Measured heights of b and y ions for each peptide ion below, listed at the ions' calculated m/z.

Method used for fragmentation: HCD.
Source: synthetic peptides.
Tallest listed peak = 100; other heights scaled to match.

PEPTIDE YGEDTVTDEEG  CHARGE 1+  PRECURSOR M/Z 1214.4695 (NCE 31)
205.082	5	y2
221.092	24	b2
334.124	3	y3
350.135	49	b3
465.162	100	b4
550.199	10	y5
566.209	54	b5
649.268	16	y6
665.278	30	b6
750.315	3	y7
766.325	14	b7
881.352	18	b8
1010.395	7	b9

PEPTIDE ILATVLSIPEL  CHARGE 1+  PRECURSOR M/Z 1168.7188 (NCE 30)
132.102	5	y1
227.175	28	b2
298.213	20	b3
399.260	33	b4
471.281	100	y4
498.329	62	b5
558.313	40	y5
611.413	12	b6
698.445	9	b7

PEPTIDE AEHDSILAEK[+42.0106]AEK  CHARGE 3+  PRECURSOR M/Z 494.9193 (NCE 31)
147.113	8	y1
201.087	5	b2
259.153	1	y4++
276.155	7	y2
338.146	5	b3
347.193	17	y3
359.193	7	y6++
415.735	3	y7++
453.173	9	b4
517.298	31	y4
540.205	32	b5
646.341	42	y5
653.289	50	b6
717.378	100	y6
766.373	16	b7
830.462	20	y7
837.410	4	b8
966.453	3	b9

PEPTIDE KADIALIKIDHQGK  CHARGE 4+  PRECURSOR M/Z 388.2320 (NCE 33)
147.113	24	y1
200.139	9	b2
204.134	47	y2
235.130	12	y4++
292.643	6	y5++
313.519	6	y8+++
315.166	100	b3
332.193	50	y3
349.185	15	y6++
351.213	3	y9+++
406.912	3	b11+++
413.233	88	y7++
428.250	47	b4
469.252	50	y4
469.775	32	y8++
499.287	35	b5
526.317	15	y9++
561.835	21	y10++
584.279	44	y5
612.372	12	b6
675.891	3	y12++
697.363	65	y6
825.458	35	y7
938.542	9	y8

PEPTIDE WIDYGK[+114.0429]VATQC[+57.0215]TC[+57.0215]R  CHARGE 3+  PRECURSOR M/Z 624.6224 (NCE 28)
175.119	6	y1
298.618	2	y4++
300.171	35	b2
335.150	7	y2
362.647	4	y5++
413.171	11	y6++
415.198	12	b3
436.197	20	y3
448.689	7	y7++
578.261	22	b4
596.228	58	y4
619.292	36	y9++
635.282	3	b5
647.803	41	y10++
724.286	46	y5
729.335	28	y11++
786.848	71	y12++
825.334	68	y6
843.390	23	y13++
877.420	5	b6
896.371	100	y7
976.489	3	b7
995.440	58	y8
1047.526	3	b8
1294.599	2	y10

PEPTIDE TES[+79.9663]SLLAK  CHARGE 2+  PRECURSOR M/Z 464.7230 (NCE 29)
147.113	98	y1
218.150	94	y2
231.098	76	b2
331.234	61	y3
414.199	7	y7++
444.318	20	y4
531.350	41	y5
698.348	100	y6
827.391	8	y7

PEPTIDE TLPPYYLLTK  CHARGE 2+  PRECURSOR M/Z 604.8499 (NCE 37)
147.113	35	y1
215.139	32	b2
248.160	43	y2
361.245	23	y3
449.258	77	y7++
474.329	22	y4
497.784	100	y8++
637.392	40	y5
735.371	2	b6
800.455	40	y6
848.455	12	b7
897.508	96	y7
994.561	56	y8

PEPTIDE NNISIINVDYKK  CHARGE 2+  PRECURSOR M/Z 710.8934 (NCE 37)
147.113	10	y1
229.093	100	b2
275.208	12	y2
342.177	23	b3
429.209	4	b4
438.271	22	y3
553.298	16	y4
652.366	9	y5
766.409	21	y6
879.493	25	y7
992.578	12	y8
1079.609	41	y9
1192.694	8	y10

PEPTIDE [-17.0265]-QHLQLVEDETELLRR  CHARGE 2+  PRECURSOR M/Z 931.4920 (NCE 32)
175.119	47	y1
249.098	69	b2
331.220	4	y2
362.182	50	b3
444.304	2	y3
458.764	3	y7++
490.241	100	b4
516.278	1	y8++
557.388	13	y4
580.799	1	y9++
603.325	60	b5
630.333	1	y10++
686.431	2	y5
686.875	6	y11++
702.393	20	b6
750.904	8	y12++
787.478	10	y6
807.446	14	y13++
831.436	11	b7
916.521	41	y7
946.463	20	b8
1031.548	12	y8
1075.505	5	b9
1160.591	9	y9
1259.659	8	y10
1305.596	2	b11
1372.743	5	y11
1418.680	2	b12
1500.802	2	y12
1687.865	9	b14

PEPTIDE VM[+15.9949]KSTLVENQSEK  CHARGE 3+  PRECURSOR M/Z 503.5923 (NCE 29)
147.113	18	y1
247.111	7	b2
338.689	9	b6++
363.187	17	y3
375.206	2	b3
388.223	3	b7++
417.204	3	y7++
462.238	3	b4
491.246	8	y4
563.286	9	b5
605.289	50	y5
631.833	10	y11++
676.370	35	b6
705.351	21	y12++
734.332	100	y6
775.438	4	b7
833.400	46	y7
946.484	3	y8

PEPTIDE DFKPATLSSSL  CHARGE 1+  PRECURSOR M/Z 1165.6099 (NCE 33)
219.134	4	y2
263.103	5	b2
306.166	4	y3
391.198	9	b3
393.198	3	y4
488.250	16	b4
506.282	7	y5
559.287	26	b5
607.330	8	y6
660.335	23	b6
678.367	5	y7
773.419	32	b7
775.420	100	y8
860.451	12	b8
903.515	24	y9
947.483	9	b9
1034.515	8	b10
1050.583	10	y10